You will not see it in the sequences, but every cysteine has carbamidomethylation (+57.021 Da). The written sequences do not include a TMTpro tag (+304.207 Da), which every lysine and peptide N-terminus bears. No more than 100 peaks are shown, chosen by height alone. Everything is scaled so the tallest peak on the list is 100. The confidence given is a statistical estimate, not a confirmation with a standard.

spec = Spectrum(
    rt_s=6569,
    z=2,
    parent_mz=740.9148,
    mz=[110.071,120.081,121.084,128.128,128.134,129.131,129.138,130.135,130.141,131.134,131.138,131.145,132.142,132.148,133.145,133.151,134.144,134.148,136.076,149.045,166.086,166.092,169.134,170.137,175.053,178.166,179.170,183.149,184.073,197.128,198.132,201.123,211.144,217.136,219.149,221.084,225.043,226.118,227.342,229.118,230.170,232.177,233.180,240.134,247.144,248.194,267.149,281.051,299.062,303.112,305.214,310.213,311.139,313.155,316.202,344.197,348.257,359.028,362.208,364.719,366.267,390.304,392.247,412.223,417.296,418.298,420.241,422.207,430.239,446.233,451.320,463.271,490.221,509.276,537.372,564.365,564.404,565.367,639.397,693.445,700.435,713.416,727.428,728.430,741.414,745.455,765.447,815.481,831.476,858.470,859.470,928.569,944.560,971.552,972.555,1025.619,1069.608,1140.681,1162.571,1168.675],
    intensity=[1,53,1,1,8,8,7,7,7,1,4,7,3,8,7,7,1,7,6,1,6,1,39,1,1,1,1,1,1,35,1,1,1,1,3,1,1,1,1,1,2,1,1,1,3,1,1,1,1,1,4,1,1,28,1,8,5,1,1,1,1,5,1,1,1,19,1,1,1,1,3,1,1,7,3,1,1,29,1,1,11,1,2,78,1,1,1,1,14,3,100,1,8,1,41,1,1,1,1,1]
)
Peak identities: 166.086: y1, 313.155: y2, 412.223: y3, 509.276: y4, 418.298: b1, 565.367: b2, 728.430: b3, 859.470: b4, 972.555: b5, 1069.608: b6, 1168.675: b7, 390.304: a1, 537.372: a2, 700.435: a3, 831.476: a4, 944.560: a5, 1140.681: a7, 169.134: PV-CO internal, 183.149: IP-CO internal, 197.128: PV internal, 211.144: IP internal, 219.149: VF-CO internal, 247.144: VF internal, 310.213: IPV internal, 311.139: FY internal, 344.197: PVF internal, 120.081: immonium F, 136.076: immonium Y, 305.214: tag ion, 128.128: reporter, 128.134: reporter, 129.131: reporter, 129.138: reporter, 130.135: reporter, 130.141: reporter, 131.134: reporter, 131.138: reporter, 131.145: reporter, 132.142: reporter, 132.148: reporter, 133.145: reporter, 133.151: reporter, 134.144: reporter, 134.148: reporter, 121.084: immonium F M+1, 170.137: PV-CO internal M+1, 198.132: PV internal M+1
Plausible peptides:
1. LFYMIPVFF	99%
Molecular formula: C71[13C]7H110N10[15N]2O14S
Theoretical neutral mass: 1479.8161 Da
Precursor error: -0.7 ppm
Bonds covered: 8 of 8
Measured neutral mass: 1479.815 Da
Order not fixed by the main ion series: none

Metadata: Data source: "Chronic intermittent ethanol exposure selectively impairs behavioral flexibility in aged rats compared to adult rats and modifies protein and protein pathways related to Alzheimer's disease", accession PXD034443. The specimen is from Rattus norvegicus. Sample conditions: material: hippocampus; time: aged (70 weeks old at start); tmt mix: ethanol gavage and water gavage rats; fraction: 12. Proteolysis was carried out with trypsin. The peptides were measured on Q Exactive HF.